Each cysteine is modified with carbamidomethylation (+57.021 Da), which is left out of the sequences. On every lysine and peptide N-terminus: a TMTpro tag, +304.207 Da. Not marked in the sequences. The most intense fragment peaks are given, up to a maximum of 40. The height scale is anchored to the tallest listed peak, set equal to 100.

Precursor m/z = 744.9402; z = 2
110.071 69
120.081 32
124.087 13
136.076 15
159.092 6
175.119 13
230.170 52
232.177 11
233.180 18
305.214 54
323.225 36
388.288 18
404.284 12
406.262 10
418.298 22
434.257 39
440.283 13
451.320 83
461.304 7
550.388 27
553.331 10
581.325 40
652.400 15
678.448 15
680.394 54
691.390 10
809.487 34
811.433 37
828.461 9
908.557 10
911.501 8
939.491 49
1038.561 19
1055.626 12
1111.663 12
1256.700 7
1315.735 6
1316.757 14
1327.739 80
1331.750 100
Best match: EFVMQVK
Posterior probability: 0.99
Mods: only the fixed ones | Molecular formula: C56[13C]14H115N11[15N]4O17S | Monoisotopic mass: 1487.8667 Da | Precursor error: -0.6 ppm | Bond coverage: 6 of 6 | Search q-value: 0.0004
Peak annotations:
451.320  y1
305.214  whole tag
680.394  b3
939.491  b5
581.325  b2
434.257  b1
811.433  b4
809.487  y4
120.081  Imm-F
550.388  y2
1038.561  b6
652.400  a3
678.448  y3
1055.626  y6
406.262  a1
908.557  y5
553.331  a2
911.501  a5

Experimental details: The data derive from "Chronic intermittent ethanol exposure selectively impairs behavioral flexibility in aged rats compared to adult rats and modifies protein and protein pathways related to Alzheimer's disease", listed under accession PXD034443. organism=Rattus norvegicus. Experimental condition: material: hippocampus; time: young adult (8 weeks old at start); tmt mix: ethanol gavage and water gavage rats; fraction: 9. The enzyme used for digestion was trypsin. These spectra were measured on Q Exactive HF.